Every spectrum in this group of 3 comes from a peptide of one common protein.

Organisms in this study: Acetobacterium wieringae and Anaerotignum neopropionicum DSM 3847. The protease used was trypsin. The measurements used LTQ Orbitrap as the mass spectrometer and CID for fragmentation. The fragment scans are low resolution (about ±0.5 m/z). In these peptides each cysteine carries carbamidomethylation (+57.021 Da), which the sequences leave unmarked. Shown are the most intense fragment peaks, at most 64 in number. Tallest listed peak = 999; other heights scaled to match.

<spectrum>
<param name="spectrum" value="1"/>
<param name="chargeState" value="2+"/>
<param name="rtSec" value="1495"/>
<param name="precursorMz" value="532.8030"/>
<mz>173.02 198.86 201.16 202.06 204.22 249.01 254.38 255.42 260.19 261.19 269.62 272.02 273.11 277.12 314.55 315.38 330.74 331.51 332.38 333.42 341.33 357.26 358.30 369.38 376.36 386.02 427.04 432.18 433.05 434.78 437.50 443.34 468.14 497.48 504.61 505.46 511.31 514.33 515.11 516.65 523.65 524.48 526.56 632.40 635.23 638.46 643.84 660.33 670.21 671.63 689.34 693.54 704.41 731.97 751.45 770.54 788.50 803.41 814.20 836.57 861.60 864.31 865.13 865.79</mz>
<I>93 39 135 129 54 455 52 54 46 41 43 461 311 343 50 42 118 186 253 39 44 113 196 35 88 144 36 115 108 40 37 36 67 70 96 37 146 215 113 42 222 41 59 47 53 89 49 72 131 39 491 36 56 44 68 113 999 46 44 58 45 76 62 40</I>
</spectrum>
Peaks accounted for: 204.22 = y2, 432.18 = y4, 632.40 = y6, 689.34 = y7, 788.50 = y8, 277.12 = b2, 376.36 = b3, 514.33 = y5-NH3, 358.30 = b3-H2O, 249.01 = a2, 704.41 = a7, 523.65 = prec-H2O++
Putative IDs:
1) YLVGTVVEGK (confidence 99%)

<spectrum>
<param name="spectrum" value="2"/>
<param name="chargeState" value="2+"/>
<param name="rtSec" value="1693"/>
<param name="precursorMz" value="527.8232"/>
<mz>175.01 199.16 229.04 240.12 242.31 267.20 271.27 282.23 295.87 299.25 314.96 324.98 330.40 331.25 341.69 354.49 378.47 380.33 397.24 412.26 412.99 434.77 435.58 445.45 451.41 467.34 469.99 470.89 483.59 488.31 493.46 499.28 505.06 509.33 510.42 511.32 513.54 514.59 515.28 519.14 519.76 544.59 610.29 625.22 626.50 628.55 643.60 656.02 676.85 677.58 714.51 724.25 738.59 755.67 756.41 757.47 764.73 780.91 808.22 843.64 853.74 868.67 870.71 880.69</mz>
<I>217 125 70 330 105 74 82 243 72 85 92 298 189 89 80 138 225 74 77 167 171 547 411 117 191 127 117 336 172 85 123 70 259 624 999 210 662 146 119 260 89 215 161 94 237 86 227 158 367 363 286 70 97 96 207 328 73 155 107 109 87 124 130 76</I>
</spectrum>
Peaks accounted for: 175.01 = y1, 445.45 = y4, 643.60 = y6, 714.51 = y7, 470.89 = y9++, 499.28 = y10++, 412.26 = b5, 610.29 = b7, 880.69 = b10, 493.46 = b6-H2O, 764.73 = b9-NH3, 519.14 = prec-H2O++
Putative IDs:
1) GGLIAVVNGVR (confidence 99%)

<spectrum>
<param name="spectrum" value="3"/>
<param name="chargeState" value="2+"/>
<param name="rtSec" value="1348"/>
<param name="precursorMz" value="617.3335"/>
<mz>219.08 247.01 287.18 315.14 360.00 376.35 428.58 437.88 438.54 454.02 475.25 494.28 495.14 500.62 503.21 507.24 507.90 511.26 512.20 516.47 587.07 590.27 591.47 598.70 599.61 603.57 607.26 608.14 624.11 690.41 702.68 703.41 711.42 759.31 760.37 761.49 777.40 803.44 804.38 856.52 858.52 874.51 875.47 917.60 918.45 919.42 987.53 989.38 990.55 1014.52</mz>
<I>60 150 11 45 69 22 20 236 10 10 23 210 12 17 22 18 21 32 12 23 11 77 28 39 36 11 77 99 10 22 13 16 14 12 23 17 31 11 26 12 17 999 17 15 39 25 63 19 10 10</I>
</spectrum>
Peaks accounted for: 376.35 = y3, 475.25 = y4, 690.41 = y6, 777.40 = y7, 874.51 = y8, 437.88 = y8++, 987.53 = y9, 494.28 = y9++, 247.01 = b2, 760.37 = y7-NH3, 219.08 = a2, 608.14 = prec-H2O++, 875.47 = y8 isotope
Putative IDs:
1) VFIPSSQVSNR (confidence 99%)

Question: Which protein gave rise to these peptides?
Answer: 4-hydroxy-3-methylbut-2-enyl diphosphate reductase (ispH, A0A136WDG3, Anaerotignum neopropionicum).

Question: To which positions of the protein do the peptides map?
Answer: GGLIAVVNGVR (409-419), VFIPSSQVSNR (420-430), YLVGTVVEGK (565-574).

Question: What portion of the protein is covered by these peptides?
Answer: They cover 32 of 661 residues (5%).